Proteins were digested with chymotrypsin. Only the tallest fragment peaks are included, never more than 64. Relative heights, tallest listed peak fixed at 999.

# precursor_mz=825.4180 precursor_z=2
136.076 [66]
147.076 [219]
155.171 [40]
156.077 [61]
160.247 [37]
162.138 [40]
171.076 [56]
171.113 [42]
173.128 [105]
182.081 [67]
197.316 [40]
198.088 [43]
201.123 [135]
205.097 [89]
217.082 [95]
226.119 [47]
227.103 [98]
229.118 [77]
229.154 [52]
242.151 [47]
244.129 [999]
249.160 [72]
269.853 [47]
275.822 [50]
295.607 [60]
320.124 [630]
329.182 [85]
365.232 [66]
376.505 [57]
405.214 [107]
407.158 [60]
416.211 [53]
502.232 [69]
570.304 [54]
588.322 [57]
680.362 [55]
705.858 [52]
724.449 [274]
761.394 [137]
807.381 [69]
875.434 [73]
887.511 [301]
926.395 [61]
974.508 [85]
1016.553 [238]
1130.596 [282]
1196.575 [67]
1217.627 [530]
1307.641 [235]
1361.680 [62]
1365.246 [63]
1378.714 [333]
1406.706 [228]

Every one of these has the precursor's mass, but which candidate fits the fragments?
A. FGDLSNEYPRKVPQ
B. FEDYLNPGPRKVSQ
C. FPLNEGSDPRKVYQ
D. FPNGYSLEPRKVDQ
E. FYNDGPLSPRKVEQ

FGDLSNEYPRKVPQ, labeled A. Matches (b and y ions) = 12 for A, 1 for B, 1 for C, 1 for D and 2 for E.

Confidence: 99%
Peak identities:
* 244.13 = y(2)
* 320.12 = b(3)
* 1217.63 = y(10)
* 1378.71 = a(12)
* 887.51 = y(7)
* 1130.60 = y(9)
* 724.45 = y(6)
* 1016.55 = y(8)
* 1307.64 = b(11)
* 1406.71 = b(12)
* 147.08 = y(1)
* 201.12 = internal-LS
* 173.13 = internal-LS-CO
* 227.10 = y(2)-NH3
* 205.10 = b(2)
* 229.12 = internal-DL
* 502.23 = b(5)-H2O
* 136.08 = immonium Y
* 926.40 = b(8)
* 407.16 = internal-NEY
* 226.12 = y(2)-H2O